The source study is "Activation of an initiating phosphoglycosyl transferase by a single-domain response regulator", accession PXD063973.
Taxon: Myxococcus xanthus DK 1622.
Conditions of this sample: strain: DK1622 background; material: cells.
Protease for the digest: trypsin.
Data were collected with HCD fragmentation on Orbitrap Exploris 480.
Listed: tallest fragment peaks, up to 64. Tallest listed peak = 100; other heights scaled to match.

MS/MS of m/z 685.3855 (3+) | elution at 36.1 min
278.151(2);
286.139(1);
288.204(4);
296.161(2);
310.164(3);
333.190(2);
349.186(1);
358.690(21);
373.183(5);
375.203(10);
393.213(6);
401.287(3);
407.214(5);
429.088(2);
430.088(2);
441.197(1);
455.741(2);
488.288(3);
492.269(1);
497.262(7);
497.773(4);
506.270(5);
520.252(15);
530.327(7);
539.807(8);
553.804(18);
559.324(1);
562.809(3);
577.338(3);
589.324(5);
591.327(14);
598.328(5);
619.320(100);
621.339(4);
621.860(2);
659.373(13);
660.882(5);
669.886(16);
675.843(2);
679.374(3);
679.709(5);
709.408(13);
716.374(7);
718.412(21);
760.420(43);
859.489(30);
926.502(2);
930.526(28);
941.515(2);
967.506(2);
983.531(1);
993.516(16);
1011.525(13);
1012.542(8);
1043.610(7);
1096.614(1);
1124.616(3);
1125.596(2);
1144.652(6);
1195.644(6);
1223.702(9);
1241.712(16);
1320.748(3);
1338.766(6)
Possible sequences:
#1 RTDFVPPPTLAVTEELLR - very likely
Theoretical neutral mass: 2053.1208 Da
Explained intensity: 89%
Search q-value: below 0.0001
Fragment annotation: {"y2": 288.204, "y3": 401.287, "y4": 530.327, "y5": 659.373, "y6": 760.420, "y7": 859.489, "y8": 930.526, "y9": 1043.610, "y10": 1144.652, "y11": 1241.712, "y12": 1338.766, "y12(2+)": 669.886, "y13(2+)": 718.412, "b3": 373.183, "b4": 520.252, "b5": 619.320, "b5(2+)": 310.164, "b6": 716.374, "b6(2+)": 358.690, "b7(2+)": 407.214, "b8(2+)": 455.741, "b9": 1011.525, "b9(2+)": 506.270, "b10": 1124.616, "b10(2+)": 562.809, "b11": 1195.644, "b11(2+)": 598.328, "y11-H2O": 1223.702, "y12-H2O": 1320.748, "y12-H2O(2+)": 660.882, "y13-H2O(2+)": 709.408, "b9-H2O": 993.516, "b9-H2O(2+)": 497.262, "b10-H2O(2+)": 553.804, "b11-H2O(2+)": 589.324, "a5": 591.327, "a9": 983.531, "a10": 1096.614, "prec-H2O(3+)": 679.374, "prec-NH3(3+)": 679.709, "int(PPT-H2O)": 278.151, "int(PPT)": 296.161, "int(PPPT)": 393.213, "int(PPPTLA)": 577.338}